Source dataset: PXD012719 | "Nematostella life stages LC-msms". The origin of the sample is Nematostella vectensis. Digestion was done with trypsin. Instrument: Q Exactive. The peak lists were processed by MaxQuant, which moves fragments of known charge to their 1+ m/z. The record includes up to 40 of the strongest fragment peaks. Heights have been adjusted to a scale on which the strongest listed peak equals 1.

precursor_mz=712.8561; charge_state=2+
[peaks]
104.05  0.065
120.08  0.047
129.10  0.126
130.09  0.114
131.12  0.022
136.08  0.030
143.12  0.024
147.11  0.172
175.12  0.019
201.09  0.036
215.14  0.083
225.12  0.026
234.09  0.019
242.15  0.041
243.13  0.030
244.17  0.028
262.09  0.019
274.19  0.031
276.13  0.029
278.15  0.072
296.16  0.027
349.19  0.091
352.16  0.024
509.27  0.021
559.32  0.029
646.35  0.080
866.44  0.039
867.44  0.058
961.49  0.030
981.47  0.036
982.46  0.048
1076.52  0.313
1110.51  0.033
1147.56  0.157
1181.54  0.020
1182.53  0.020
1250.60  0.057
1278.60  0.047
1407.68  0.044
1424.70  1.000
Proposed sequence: C(+57.02)TGYRPILDAMK
Estimated confidence: highly likely
Calculated monoisotopic mass: 1423.6952 Da
Explained intensity: 72%
Backbone bonds with an ion: 5 of 11
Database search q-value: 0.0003
Precursor neutral mass: 1423.698 Da
Matched peaks:
mz,ion
104.05,imm M
129.10,y1-H2O
130.09,y1-NH3
136.08,imm Y
147.11,y1
234.09,a2
262.09,b2
278.15,y2
349.19,y3
961.49,b8
1076.52,b9
1147.56,b10
1250.60,a11
1278.60,b11
1424.70,precursor